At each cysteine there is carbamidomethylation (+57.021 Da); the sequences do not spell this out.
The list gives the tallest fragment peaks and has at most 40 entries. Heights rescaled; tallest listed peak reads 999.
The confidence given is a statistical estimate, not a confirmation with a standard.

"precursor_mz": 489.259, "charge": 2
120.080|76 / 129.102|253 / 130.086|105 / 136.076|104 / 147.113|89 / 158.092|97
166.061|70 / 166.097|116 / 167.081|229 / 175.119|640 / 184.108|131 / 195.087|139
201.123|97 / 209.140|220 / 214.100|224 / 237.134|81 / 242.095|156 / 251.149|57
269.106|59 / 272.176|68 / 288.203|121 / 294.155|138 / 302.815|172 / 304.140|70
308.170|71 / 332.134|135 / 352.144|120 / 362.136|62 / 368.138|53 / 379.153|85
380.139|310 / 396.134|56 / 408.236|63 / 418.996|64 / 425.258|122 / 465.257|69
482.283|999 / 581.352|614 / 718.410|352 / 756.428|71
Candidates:
#1 QMHVGHLR (99%)
Mods: none; Formula: C41H68N16O10S; Calculated monoisotopic mass: 976.5025 Da; Taxon: Proteus mirabilis; Order not shown by the fragments: Q1-M2
Annotated peaks: 175.119: y1, 288.203: y2, 425.258: y3, 482.283: y4, 581.352: y5, 718.410: y6, 158.092: y1-17, 408.236: y3-17, 465.257: y4-17, 242.095: b2-18, 379.153: b3-18, 380.139: b3-17, 195.087: GH internal, 209.140: HV-28 internal, 237.134: HV internal, 251.149: HL internal, 269.106: MH internal, 294.155: HVG internal, 308.170: GHL internal

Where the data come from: The study covers Candida albicans and Proteus mirabilis HI4320. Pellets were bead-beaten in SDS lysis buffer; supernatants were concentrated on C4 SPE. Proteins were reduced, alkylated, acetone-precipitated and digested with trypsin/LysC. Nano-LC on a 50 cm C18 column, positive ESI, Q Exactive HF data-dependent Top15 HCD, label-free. The sample: strain: HI4320; medium: KBM cell culture medium; treatment: none (unconditioned medium); time: 5 h. Proteolysis was carried out with trypsin. Measurements were performed with Q Exactive HF as the instrument.